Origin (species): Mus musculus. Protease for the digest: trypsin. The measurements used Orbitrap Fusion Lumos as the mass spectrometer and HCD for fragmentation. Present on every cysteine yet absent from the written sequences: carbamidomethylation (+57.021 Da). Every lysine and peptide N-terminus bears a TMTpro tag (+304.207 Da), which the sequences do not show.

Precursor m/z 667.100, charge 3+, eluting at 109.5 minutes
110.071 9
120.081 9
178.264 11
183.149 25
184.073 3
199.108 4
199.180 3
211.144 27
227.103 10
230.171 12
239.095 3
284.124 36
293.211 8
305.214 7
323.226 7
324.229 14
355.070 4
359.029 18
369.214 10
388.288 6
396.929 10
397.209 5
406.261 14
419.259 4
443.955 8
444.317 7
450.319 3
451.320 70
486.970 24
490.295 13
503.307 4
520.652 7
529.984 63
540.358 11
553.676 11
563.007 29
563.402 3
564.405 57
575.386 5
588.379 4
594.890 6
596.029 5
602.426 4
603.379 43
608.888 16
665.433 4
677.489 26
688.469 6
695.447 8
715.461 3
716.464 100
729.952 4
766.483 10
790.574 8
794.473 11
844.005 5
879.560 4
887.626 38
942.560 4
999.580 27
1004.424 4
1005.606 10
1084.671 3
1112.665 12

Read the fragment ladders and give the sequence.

For precursor m/z 667.100 and charge 3+: neutral mass 1998.278 Da.

y-ion ladder, read starting at the C-terminus, from H2O plus a proton (19.018):
y1 451.320: +432.302 = K(+304.21)
y2 564.405: +113.085 = L/I
y3 677.489: +113.084 = L/I
y4 790.574: +113.085 = L/I
y5 887.626: +97.052 = P
Step from the last y ion to MH+: 1111.66 = a gap of unknown composition

The b series is read from the N-terminus and starts from a proton (1.007):
b1 419.259: +418.252 = N with the terminal +304.21
b2 490.295: +71.036 = A
b3 603.379: +113.084 = L/I
b4 716.464: +113.085 = L/I
b6 942.560: +226.096 = possibly E + P
b7 999.580: +57.020 = G
b8 1112.665: +113.085 = L/I

What the steps support is NALL[226.096]GLPLLLK; they leave the rest open. Leu and Ile weigh the same, so both are written L.

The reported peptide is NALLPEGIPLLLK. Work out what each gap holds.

Gap 226.096 -> PE (226.095)
Peptide mass: 1998.274 Da (calculated).

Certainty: 99%
What each peak is:
- b4, 716.464
- y1, 451.320
- y2, 564.405
- b3, 603.379
- y5, 887.626
- internal-PEG, 284.124
- b7, 999.580
- internal-LP, 211.144
- y3, 677.489
- internal-LP-CO, 183.149
- internal-LLP, 324.229
- b2, 490.295
- b8, 1112.665
- internal-PE, 227.103
- y4, 790.574
- cleaved tag, 305.214
- y5(2+), 444.317
- a4, 688.469
- internal-LPEG, 397.209
- a3, 575.386
- b6, 942.560
- b1, 419.259
- internal-PE-CO, 199.108
- a8, 1084.671